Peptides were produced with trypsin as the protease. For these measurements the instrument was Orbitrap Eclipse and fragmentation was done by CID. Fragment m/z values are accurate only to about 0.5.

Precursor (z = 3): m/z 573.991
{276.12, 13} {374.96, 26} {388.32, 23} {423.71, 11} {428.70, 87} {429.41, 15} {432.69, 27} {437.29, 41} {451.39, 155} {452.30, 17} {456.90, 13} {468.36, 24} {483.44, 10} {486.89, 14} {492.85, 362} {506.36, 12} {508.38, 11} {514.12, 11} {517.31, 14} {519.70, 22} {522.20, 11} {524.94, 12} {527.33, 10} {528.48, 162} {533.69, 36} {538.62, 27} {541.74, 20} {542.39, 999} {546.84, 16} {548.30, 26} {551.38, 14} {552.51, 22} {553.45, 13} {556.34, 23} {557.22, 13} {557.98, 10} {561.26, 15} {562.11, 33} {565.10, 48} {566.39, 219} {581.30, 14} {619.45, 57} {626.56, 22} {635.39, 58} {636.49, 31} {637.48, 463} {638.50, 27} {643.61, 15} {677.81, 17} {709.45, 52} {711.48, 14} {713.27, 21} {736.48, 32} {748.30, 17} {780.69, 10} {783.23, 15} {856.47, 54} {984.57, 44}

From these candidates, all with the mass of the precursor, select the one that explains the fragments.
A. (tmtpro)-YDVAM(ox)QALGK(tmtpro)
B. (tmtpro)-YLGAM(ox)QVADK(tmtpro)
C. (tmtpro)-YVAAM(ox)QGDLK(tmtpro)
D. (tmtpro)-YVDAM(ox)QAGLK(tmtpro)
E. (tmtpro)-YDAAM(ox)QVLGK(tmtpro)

Option B. Matched b and y ions by option: 5 for A, 13 for B, 11 for C, 4 for D and 5 for E.

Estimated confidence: very high
Annotation: 428.70 = b5++, 451.39 = y1+, 452.30 = y1+ M+1, 468.36 = b1+, 492.85 = b6++, 548.30 = y2-H2O+, 566.39 = y2+, 619.45 = y3-H2O+, 635.39 = b9++, 637.48 = y3+, 709.45 = b4+, 736.48 = y4+, 856.47 = b5+, 984.57 = b6+